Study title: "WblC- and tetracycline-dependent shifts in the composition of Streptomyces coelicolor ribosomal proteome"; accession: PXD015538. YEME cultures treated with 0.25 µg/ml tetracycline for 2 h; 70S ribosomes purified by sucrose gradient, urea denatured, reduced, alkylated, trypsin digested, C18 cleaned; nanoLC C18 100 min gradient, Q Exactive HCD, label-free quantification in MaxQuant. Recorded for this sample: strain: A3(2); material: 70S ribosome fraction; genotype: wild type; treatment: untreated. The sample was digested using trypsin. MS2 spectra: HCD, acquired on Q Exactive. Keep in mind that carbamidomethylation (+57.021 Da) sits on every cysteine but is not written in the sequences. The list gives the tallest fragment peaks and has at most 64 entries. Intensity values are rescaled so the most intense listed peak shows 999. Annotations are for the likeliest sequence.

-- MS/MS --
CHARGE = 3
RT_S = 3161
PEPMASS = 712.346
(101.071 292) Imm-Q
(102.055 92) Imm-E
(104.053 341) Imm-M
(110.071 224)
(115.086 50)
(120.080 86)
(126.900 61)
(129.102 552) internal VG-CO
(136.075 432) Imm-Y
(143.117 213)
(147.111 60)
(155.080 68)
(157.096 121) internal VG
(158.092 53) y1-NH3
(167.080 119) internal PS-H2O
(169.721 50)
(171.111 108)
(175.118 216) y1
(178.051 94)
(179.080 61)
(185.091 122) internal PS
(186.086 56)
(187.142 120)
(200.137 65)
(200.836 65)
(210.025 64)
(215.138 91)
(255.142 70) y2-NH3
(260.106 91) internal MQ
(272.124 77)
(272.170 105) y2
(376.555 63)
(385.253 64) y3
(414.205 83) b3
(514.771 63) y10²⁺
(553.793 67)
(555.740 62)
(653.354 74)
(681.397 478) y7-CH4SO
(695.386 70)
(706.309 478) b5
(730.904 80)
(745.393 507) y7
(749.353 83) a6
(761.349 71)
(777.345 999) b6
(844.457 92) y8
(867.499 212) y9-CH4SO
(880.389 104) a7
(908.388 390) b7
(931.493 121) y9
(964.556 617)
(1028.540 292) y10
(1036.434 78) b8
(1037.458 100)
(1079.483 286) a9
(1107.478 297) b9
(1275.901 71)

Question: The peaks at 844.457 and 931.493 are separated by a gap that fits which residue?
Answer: They sit 87.036 apart, and that matches serine (S) (residue mass 87.032).

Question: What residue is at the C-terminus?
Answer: Residue: arginine (R).

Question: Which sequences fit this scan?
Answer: RQEYEAMQAPSVGGVM[+15.9949]LPR
Confidence: 0.99